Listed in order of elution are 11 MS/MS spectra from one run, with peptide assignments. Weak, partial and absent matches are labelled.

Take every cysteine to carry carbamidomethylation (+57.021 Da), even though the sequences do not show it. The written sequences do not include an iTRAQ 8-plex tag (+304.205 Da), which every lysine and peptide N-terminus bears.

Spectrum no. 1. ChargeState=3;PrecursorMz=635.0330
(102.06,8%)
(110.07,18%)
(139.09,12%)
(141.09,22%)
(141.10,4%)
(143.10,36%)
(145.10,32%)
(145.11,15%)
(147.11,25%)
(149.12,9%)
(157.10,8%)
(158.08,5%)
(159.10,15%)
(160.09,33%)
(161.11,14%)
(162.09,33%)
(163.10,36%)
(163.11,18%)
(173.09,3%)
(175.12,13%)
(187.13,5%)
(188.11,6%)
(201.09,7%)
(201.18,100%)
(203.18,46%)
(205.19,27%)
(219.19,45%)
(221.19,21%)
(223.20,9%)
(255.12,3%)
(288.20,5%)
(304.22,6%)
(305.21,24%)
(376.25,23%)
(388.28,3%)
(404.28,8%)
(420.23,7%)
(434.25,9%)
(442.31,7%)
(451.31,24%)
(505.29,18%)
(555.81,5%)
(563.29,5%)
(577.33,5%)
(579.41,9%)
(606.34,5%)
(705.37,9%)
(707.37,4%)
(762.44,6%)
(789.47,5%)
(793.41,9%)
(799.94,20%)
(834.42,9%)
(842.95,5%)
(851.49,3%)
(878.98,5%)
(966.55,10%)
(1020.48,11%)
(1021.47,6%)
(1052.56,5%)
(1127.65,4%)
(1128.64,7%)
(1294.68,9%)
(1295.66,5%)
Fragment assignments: 102.06 (immonium E) | 305.21 (tag ion) | 376.25 (b1) | 442.31 (y2^2) | 451.31 (y1) | 505.29 (b2) | 606.34 (a3) | 705.37 (b4) | 834.42 (b5) | 1020.48 (b7)
Candidates, best first:
* AEQ(deam)AEADKK: 75%
* anything else: 25%

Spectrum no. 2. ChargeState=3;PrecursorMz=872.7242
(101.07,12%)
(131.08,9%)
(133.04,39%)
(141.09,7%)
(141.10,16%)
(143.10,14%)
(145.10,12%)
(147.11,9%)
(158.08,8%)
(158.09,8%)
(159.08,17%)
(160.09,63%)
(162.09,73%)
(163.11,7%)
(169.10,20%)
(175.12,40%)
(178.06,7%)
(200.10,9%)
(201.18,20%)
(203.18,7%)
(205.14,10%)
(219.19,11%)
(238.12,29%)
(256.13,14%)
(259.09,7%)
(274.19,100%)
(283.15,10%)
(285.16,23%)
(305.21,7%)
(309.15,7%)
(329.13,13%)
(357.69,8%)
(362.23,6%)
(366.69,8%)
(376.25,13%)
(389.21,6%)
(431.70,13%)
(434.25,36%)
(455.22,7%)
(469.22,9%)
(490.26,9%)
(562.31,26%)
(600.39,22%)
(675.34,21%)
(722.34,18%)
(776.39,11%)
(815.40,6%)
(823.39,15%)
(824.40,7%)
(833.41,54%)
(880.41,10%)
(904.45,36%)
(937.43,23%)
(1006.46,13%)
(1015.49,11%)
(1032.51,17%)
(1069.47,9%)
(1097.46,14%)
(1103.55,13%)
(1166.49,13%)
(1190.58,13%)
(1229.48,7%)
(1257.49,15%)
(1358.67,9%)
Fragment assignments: 101.07 (immonium Q) | 131.08 (internal-TG-28) | 133.04 (immonium C(cam)) | 141.10 (internal-PA-28) | 158.09 (y1-17) | 159.08 (internal-TG) | 169.10 (internal-PA) | 175.12 (y1) | 200.10 (internal-AQ) | 238.12 (internal-PAS-18) | 256.13 (internal-PAS) | 274.19 (y2) | 305.21 (tag ion) | 329.13 (internal-CPA) | 389.21 (y3) | 434.25 (b1) | 455.22 (internal-PASAQ) | 490.26 (y4) | 562.31 (b2) | 675.34 (y6) | 722.34 (b3) | 776.39 (y7) | 815.40 (y8-18) | 823.39 (b4) | 833.41 (y8) | 880.41 (b5) | 904.45 (y9) | 937.43 (b6) | 1015.49 (y10-17) | 1032.51 (y10) | 1069.47 (a7) | 1097.46 (b7) | 1103.55 (y11) | 1190.58 (y12) | 1257.49 (b8) | 1358.67 (y14)
Candidates, best first:
* EQCTGGCCPASAQAGTGQTDVR picked at isotope +1: 99%
Modifications: only the fixed ones | Protein's organism: Homo sapiens | Order not fixed by the main ion series: P9-A10, G17-Q18

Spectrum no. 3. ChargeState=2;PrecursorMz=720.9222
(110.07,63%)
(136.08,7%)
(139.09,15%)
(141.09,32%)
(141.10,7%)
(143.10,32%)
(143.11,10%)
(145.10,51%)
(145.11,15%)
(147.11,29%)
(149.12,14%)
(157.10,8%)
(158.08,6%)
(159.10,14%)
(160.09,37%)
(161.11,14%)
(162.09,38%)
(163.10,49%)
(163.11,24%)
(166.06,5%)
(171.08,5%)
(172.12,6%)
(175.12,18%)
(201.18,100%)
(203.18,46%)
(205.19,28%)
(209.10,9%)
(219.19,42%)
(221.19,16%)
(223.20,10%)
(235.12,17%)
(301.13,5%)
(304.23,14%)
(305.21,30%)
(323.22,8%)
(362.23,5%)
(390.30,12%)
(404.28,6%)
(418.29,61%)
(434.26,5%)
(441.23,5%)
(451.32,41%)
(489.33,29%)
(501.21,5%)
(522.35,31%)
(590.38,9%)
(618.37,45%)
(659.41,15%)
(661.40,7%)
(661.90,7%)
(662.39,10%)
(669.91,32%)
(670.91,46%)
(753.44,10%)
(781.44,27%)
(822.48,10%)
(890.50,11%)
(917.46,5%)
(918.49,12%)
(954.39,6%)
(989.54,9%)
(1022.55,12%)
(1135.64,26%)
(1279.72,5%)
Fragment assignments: 110.07 (immonium H) | 136.08 (immonium Y) | 305.21 (tag ion) | 390.30 (a1) | 418.29 (b1) | 451.32 (y1) | 489.33 (b2) | 522.35 (y2) | 590.38 (a3) | 618.37 (b3) | 659.41 (y3) | 753.44 (a4) | 781.44 (b4) | 822.48 (y4) | 890.50 (a5) | 918.49 (b5) | 989.54 (b6) | 1022.55 (y6)
Candidates, best first:
* LAEYHAK picked at isotope +1: 99%
Modifications: only the fixed ones | Order not fixed by the main ion series: none

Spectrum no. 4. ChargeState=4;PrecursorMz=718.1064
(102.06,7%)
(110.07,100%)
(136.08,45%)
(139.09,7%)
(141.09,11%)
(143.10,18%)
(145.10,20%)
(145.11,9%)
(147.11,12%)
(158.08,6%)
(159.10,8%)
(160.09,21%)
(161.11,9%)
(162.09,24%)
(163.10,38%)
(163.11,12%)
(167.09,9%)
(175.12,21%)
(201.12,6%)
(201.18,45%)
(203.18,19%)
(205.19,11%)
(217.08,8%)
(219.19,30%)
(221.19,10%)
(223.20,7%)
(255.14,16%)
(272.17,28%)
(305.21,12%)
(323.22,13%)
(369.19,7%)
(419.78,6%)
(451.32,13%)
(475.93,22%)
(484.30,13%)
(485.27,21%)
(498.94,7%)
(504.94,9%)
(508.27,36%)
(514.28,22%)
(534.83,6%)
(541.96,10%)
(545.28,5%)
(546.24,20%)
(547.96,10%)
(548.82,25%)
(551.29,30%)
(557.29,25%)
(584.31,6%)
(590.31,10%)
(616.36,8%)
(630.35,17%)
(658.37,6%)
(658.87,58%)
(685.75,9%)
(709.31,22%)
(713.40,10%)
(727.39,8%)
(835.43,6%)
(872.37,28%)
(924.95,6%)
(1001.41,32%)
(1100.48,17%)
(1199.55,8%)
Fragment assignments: 102.06 (immonium E) | 110.07 (immonium H) | 136.08 (immonium Y) | 175.12 (y1) | 217.08 (internal-SE) | 255.14 (y2-17) | 272.17 (y2) | 305.21 (tag ion) | 369.19 (y3-17) | 419.78 (b2^2) | 484.30 (b3^2) | 485.27 (b7^3) | 514.28 (b8^3) | 546.24 (y4) | 548.82 (b4^2) | 557.29 (b9^3) | 590.31 (b10^3) | 630.35 (b5^2) | 658.87 (b6^2) | 709.31 (y5) | 727.39 (b7^2) | 835.43 (b9^2) | 872.37 (y6) | 1001.41 (y7) | 1100.48 (y8) | 1199.55 (y9)
Candidates, best first:
* TKEEYGHSEVVEYYCNPR picked at isotope +1: 99%
Modifications: only the fixed ones | Protein's organism: Homo sapiens | Order not fixed by the main ion series: T1-K2, C15-N16

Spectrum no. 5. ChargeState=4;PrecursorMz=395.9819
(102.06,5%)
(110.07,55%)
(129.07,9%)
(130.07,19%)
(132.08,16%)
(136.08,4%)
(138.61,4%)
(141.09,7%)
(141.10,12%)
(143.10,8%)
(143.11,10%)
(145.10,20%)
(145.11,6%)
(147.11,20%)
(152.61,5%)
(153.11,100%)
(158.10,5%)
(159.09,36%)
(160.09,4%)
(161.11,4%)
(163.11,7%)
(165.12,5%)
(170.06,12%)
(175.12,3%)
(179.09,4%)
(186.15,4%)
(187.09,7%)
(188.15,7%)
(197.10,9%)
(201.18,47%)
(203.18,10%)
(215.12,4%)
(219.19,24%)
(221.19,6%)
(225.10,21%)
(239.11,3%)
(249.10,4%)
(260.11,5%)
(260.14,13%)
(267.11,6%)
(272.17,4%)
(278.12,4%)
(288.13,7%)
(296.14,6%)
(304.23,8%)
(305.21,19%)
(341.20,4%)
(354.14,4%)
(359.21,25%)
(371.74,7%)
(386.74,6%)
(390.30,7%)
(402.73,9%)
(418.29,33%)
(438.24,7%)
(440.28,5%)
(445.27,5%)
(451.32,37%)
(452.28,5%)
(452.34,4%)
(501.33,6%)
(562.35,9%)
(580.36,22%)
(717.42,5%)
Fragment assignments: 102.06 (immonium E) | 110.07 (immonium H) | 159.09 (immonium W) | 278.12 (internal-ASH-18) | 296.14 (internal-ASH) | 305.21 (tag ion) | 354.14 (internal-SHE) | 359.21 (y3^2) | 390.30 (a1) | 402.73 (y4^2) | 418.29 (b1) | 438.24 (y5^2) | 451.32 (y1) | 501.33 (b2-18) | 562.35 (y2-18) | 580.36 (y2) | 717.42 (y3)
Candidates, best first:
* LTWASHEK picked at isotope +1: 99%
Modifications: only the fixed ones | Protein's organism: Homo sapiens | Order not fixed by the main ion series: T2-W3

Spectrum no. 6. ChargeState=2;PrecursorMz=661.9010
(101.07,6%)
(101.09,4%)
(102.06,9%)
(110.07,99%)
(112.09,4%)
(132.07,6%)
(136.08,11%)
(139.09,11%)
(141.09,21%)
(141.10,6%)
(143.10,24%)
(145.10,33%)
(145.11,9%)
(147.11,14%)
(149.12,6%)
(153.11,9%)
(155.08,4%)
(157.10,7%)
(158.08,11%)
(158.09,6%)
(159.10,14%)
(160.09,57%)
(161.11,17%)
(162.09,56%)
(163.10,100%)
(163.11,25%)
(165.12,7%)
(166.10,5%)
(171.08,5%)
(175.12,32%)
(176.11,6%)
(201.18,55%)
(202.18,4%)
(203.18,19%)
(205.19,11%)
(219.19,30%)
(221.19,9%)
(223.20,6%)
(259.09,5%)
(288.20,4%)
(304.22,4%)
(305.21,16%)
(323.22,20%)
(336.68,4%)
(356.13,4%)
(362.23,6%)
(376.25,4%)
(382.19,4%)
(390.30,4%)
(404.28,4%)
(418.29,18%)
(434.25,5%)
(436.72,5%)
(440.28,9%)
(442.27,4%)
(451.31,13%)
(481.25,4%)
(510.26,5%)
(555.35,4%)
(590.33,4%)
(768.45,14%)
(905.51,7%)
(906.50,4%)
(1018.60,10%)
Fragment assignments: 110.07 (immonium H) | 112.09 (immonium R-17) | 158.09 (y1-17) | 175.12 (y1) | 288.20 (y2) | 418.29 (b1) | 555.35 (b2) | 768.45 (y6) | 905.51 (y7)
Candidates, best first:
* LHPFHVIR: 30%
* anything else: 70%

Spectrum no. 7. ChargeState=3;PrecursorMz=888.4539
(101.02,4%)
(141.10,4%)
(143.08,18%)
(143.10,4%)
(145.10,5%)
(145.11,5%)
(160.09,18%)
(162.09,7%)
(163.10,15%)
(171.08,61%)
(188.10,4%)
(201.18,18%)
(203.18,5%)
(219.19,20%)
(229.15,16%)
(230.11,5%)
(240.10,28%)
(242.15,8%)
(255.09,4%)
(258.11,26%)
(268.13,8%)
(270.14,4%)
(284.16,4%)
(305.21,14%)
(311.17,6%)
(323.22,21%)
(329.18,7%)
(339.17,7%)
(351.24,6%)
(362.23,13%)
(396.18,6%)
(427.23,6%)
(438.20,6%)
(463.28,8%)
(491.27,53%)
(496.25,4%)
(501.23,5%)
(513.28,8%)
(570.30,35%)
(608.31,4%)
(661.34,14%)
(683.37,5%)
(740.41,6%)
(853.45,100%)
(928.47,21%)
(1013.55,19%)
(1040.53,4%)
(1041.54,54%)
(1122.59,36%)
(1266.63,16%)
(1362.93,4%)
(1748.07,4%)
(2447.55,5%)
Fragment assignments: 143.08 (internal-P(ox)G-28) | 171.08 (internal-P(ox)G) | 240.10 (internal-P(ox)GS-18) | 258.11 (internal-P(ox)GS) | 268.13 (internal-P(ox)GP) | 270.14 (internal-P(ox)GV) | 284.16 (internal-P(ox)GL) | 339.17 (internal-PP(ox)GA) | 362.23 (b1) | 427.23 (y9^2) | 438.20 (internal-P(ox)GPP(ox)G) | 463.28 (a2) | 491.27 (b2) | 496.25 (y5-17) | 501.23 (internal-P(ox)GSVGS) | 513.28 (y5) | 570.30 (y6) | 661.34 (b4) | 683.37 (y7) | 740.41 (y8) | 853.45 (y9) | 928.47 (b7) | 1013.55 (a8) | 1041.54 (b8) | 1122.59 (y12) | 1266.63 (y14)
Candidates, best first:
* GEP(ox)GPP(ox)GLP(ox)GSVGSP(ox)GVP(ox)GIGPP(ox)GAR: 35%
* anything else: 65%

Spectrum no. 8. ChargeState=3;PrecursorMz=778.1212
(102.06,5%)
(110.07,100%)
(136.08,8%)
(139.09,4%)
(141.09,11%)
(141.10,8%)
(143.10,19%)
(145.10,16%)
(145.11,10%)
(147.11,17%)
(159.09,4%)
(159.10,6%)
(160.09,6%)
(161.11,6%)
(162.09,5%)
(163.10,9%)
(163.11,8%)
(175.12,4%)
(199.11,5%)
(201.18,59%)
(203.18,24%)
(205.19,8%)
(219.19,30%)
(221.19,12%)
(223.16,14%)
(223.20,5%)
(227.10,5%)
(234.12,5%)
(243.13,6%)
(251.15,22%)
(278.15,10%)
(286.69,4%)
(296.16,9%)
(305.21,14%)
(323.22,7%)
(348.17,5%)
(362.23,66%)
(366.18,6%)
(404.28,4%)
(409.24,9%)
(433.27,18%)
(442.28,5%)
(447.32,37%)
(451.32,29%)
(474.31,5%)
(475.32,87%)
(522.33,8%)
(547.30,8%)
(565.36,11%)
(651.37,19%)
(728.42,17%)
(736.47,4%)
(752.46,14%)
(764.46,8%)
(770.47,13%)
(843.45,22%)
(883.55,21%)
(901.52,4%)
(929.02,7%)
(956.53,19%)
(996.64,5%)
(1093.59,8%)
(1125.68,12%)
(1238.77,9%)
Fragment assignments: 102.06 (immonium E) | 110.07 (immonium H) | 136.08 (immonium Y) | 199.11 (internal-PT) | 223.16 (internal-LH-28) | 243.13 (internal-LE) | 251.15 (internal-LH) | 278.15 (internal-PPT-18) | 296.16 (internal-PPT) | 305.21 (tag ion) | 362.23 (b1) | 366.18 (internal-HLD) | 409.24 (internal-LPPT) | 447.32 (a2) | 451.32 (y1) | 475.32 (b2) | 522.33 (internal-PPTLL) | 547.30 (y6^2) | 565.36 (y2) | 651.37 (internal-PPTLLE) | 728.42 (y3) | 752.46 (b5-18) | 770.47 (b5) | 843.45 (y4) | 883.55 (b6) | 929.02 (y13^2) | 956.53 (y5) | 996.64 (b7) | 1093.59 (y6) | 1125.68 (b8) | 1238.77 (b9)
Candidates, best first:
* GLPPTLLELHLDYNK picked at isotope +1: 99%
Modifications: only the fixed ones | Protein's organism: Homo sapiens | Order not fixed by the main ion series: P3-T5

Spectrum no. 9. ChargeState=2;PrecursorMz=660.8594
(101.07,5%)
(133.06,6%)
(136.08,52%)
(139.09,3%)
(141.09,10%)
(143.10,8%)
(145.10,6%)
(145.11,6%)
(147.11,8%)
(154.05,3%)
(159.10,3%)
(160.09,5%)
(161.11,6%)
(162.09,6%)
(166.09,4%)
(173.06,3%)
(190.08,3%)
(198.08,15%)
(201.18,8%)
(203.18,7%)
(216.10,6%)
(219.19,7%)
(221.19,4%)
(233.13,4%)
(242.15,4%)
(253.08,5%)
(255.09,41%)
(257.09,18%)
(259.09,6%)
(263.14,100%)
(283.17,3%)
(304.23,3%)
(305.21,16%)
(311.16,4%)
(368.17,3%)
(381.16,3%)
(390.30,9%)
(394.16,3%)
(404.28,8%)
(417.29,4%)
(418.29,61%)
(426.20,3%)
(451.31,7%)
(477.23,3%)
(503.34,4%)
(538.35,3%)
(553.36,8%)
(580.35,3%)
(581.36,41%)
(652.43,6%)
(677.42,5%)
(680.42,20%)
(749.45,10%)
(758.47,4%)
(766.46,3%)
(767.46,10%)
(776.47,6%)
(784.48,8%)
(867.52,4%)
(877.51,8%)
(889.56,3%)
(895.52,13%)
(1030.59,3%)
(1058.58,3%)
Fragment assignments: 101.07 (immonium Q) | 136.08 (immonium Y) | 166.09 (y1) | 216.10 (internal-SQ) | 263.14 (y2) | 390.30 (a1) | 418.29 (b1) | 426.20 (y3) | 553.36 (a2) | 581.36 (b2) | 652.43 (a3) | 680.42 (b3) | 749.45 (b4-18) | 767.46 (b4) | 867.52 (a5) | 877.51 (b5-18) | 895.52 (b5) | 1030.59 (a6) | 1058.58 (b6)
Candidates, best first:
* IYVSQYPF: 99%
Modifications: only the fixed ones | Protein's organism: Homo sapiens | Order not fixed by the main ion series: none

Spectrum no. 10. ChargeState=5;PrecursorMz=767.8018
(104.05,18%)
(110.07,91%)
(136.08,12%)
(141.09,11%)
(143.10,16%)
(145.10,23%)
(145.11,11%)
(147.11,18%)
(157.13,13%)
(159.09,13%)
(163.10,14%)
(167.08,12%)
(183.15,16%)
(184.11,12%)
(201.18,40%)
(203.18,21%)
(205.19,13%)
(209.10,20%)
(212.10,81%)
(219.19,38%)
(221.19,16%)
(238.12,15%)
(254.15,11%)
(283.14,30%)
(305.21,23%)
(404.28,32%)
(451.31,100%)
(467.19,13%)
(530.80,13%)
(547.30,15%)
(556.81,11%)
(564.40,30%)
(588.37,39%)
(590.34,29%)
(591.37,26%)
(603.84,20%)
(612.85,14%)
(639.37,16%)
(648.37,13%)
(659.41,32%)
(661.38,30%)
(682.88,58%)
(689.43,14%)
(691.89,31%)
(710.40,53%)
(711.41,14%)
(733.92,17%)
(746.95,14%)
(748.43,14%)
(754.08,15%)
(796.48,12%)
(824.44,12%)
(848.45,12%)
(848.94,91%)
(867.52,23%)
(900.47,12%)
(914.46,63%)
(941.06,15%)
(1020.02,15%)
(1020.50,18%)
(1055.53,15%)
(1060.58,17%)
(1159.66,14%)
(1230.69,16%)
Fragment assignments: no assignments
Candidates, best first: no reliable match

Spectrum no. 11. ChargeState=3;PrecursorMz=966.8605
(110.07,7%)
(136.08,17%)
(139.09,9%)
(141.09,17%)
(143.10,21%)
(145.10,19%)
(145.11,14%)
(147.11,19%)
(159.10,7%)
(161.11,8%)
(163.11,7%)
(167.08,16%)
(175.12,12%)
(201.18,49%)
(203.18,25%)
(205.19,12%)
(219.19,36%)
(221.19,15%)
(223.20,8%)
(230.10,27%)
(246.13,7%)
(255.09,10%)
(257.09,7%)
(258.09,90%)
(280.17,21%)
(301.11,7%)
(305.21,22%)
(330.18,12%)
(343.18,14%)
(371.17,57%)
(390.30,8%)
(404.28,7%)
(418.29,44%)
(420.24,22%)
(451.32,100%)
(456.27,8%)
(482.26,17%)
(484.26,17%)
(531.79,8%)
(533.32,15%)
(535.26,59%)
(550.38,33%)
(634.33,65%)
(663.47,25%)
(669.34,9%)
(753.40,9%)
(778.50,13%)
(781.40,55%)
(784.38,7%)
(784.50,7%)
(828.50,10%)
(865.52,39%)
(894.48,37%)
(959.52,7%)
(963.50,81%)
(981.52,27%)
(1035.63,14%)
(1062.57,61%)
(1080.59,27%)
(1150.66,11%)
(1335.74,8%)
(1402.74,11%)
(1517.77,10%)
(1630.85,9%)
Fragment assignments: 230.10 (internal-PC-28) | 258.09 (internal-PC) | 301.11 (internal-GQN(deam)) | 305.21 (tag ion) | 371.17 (internal-PCI) | 420.24 (b1) | 451.32 (y1) | 484.26 (internal-PCIL) | 535.26 (b2) | 550.38 (y2) | 634.33 (b3) | 663.47 (y3) | 669.34 (internal-PCILGQ) | 753.40 (a4) | 778.50 (y4) | 781.40 (b4) | 865.52 (y5) | 894.48 (b5) | 959.52 (y15^2) | 963.50 (b6-18) | 981.52 (b6) | 1035.63 (y7) | 1062.57 (b7-18) | 1080.59 (b7) | 1150.66 (y8) | 1335.74 (y10)
Candidates, best first:
* DDVFLSVPCILGQN(deam)GISDLVK: 98%
Modifications: deamidation on N14 | Protein's organism: Homo sapiens | Order not fixed by the main ion series: P8-L11, G12-Q13, G15-I16

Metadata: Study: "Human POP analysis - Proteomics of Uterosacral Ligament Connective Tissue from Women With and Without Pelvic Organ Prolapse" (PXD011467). The sample comes from Homo sapiens. The study looks for proteins that differ in uterosacral ligament connective tissue between women with pelvic organ prolapse and control women. Tissue from four prolapse patients and four controls was labelled with iTRAQ, and the labelled samples were pooled and analysed together; candidates were checked by western blot. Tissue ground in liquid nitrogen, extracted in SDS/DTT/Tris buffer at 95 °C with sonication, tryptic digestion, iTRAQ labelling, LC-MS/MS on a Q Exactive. Sample conditions: material: uterosacral ligament connective tissue. Proteolysis: trypsin. What were the spectra measured on? Q Exactive.